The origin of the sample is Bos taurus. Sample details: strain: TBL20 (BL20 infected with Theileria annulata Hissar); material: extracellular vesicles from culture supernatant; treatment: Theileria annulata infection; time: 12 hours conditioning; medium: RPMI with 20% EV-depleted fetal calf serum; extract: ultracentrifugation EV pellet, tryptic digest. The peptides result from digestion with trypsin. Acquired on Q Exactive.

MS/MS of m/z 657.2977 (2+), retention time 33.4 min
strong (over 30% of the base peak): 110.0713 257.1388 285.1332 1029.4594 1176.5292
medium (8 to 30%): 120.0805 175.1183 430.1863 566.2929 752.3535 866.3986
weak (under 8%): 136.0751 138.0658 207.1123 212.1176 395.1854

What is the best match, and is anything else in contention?
HFYNGEEYVR
Confidence: near certain

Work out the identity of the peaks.
Imm-H at 110.0713; y8 at 1029.4594; a2 at 257.1388; b2 at 285.1332; y9 at 1176.5292; y7 at 866.3986; b3-H2O at 430.1863; y1 at 175.1183; y4 at 566.2929; y6 at 752.3535; Imm-F at 120.0805; Imm-Y at 136.0751

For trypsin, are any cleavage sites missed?
None were missed.